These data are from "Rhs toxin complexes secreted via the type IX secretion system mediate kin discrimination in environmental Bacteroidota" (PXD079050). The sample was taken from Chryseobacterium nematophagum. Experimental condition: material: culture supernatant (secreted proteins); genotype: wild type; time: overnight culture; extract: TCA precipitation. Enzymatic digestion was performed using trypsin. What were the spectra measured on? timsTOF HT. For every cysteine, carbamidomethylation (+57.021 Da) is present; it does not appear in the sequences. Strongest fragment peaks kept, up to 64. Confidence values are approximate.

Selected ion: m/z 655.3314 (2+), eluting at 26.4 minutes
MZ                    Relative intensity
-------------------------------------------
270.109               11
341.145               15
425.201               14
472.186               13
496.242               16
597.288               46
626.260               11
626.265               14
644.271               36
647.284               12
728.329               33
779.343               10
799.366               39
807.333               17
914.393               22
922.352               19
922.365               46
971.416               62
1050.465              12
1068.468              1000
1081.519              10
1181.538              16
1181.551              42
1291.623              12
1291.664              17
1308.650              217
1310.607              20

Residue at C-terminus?
K, that is, lysine.

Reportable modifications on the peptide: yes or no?
No reportable modification.

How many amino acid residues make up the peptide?
Residue count: 12.

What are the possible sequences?
KIPGDAMTAYDK
Estimated confidence: very strong, 99%
Also possible: none

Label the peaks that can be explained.
270.109: int PGD
341.145: int PGDA
425.201: y3
472.186: int PGDAM
496.242: y4
597.288: y5
728.329: y6
799.366: y7
914.393: y8
971.416: y9
1050.465: y10-H2O
1068.468: y10
1181.551: y11

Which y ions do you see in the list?
y3, y4, y5, y6, y7, y8, y9, y10 and y11.

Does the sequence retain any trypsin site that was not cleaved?
Missed cleavages: 1; C-terminal to K1.

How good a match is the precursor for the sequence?
Computed m/z 655.3265, giving +7.5 ppm error.